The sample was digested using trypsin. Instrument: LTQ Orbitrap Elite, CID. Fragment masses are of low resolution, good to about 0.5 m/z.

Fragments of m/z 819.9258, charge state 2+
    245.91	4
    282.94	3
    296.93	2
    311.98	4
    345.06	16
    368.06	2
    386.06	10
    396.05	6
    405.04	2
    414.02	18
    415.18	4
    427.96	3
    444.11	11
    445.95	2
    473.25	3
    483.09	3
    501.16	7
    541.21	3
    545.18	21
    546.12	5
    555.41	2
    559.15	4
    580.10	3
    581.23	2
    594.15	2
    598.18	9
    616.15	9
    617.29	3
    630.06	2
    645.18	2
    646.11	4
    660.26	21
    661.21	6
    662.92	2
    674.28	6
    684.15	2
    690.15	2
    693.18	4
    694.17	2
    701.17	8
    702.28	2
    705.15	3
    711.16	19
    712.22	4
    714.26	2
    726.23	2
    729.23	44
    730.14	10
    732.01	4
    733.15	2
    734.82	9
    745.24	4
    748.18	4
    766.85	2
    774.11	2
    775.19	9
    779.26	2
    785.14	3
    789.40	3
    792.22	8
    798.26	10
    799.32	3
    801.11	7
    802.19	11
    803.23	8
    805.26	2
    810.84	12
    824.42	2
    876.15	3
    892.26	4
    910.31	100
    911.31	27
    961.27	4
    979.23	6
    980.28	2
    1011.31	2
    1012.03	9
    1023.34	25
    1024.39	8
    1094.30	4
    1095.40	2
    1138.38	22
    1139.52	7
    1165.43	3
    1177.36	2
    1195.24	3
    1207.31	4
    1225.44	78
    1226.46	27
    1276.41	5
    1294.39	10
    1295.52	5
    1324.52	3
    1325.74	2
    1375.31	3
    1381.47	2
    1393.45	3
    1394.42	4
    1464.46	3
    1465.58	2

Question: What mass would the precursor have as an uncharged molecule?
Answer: (m/z − 1.00728) × 2 = 1637.837 Da.

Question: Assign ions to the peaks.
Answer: 910.31 y8+, 1225.44 y11+, 729.23 b8+, 1226.46 y11+ isotope, 911.31 y8+ isotope, 1023.34 y9+, 1138.38 y10+, 660.26 y6+, 545.18 y5+, 711.16 b8-H2O+, 414.02 b5+, 345.06 y3+, 810.84 prec-H2O++, 444.11 y4+, 1294.39 b13+, 386.06 a5+, 730.14 b8+ isotope, 798.26 b9-H2O+, 734.82 y14++, 598.18 b7-H2O+, 616.15 b7+, 1024.39 y9+ isotope, 501.16 b6+, 1139.52 y10+ isotope, 661.21 y6+ isotope, 979.23 b10+, 396.05 b5-H2O+, 1276.41 b13-H2O+, 546.12 y5+ isotope, 1295.52 b13+ isotope, 245.91 y2+, 712.22 b8-H2O+ isotope, 1094.30 b11+, 961.27 b10-H2O+, 892.26 y8-H2O+, 415.18 b5+ isotope, 1393.45 b14+, 483.09 b6-H2O+, 1324.52 y12+, 617.29 b7+ isotope, 799.32 b9-H2O+ isotope, 1381.47 y13+, 1177.36 b12-H2O+, 296.93 b4-H2O+, 980.28 b10+ isotope, 1095.40 b11+ isotope, 805.26 y7-H2O+

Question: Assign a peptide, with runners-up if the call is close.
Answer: GLSGVSDISYDTVVAR 0.99

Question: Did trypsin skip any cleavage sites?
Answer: None were missed.